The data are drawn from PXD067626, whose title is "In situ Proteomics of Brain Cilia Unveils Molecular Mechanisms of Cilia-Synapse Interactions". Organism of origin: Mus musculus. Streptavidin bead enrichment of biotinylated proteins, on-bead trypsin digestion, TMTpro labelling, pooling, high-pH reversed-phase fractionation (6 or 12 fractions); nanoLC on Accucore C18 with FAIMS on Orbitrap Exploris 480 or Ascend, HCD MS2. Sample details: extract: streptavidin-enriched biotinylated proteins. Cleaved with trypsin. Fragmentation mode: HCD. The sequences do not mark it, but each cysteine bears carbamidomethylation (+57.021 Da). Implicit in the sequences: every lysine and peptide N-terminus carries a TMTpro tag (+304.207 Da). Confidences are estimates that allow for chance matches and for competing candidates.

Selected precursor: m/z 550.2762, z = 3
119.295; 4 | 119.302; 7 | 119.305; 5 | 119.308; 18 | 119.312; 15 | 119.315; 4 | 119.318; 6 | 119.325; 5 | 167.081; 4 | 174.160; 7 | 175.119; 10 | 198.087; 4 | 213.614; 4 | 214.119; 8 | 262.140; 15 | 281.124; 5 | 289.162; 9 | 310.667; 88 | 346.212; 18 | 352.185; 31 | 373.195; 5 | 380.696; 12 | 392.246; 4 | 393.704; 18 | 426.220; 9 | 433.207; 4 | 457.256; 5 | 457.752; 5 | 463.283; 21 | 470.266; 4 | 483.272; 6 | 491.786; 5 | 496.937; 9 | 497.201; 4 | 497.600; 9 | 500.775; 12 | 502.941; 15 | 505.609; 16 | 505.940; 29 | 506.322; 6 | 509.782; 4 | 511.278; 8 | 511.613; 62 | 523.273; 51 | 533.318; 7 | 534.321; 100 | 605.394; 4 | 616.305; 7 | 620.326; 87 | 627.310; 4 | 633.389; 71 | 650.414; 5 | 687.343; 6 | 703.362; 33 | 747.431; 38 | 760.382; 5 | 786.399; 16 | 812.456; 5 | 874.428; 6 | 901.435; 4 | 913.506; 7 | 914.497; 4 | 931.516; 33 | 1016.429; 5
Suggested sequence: SAAVNTT(ph)PPHNR (99%)
Elemental formula: C60[13C]7H111N20[15N]2O24P
Calculated mass: 1647.8055 Da
Error: +0.8 ppm
Share of listed intensity explained: 60%
Bond coverage: 10 of 11
Species: Mus musculus
Measured neutral mass: 1647.807 Da
Residues the ladder does not order: T6-T7
Assignments: 175.119 (y1) | 289.162 (y2) | 426.220 (y3) | 213.614 (y3++) | 523.273 (y4) | 262.140 (y4++) | 620.326 (y5) | 310.667 (y5++) | 1016.429 (y8) | 392.246 (b1) | 463.283 (b2) | 534.321 (b3) | 633.389 (b4) | 747.431 (b5) | 703.362 (y6-H3PO4) | 352.185 (y6-H3PO4++) | 931.516 (b7-H3PO4) | 506.322 (a3) | 605.394 (a4) | 214.119 (VN internal)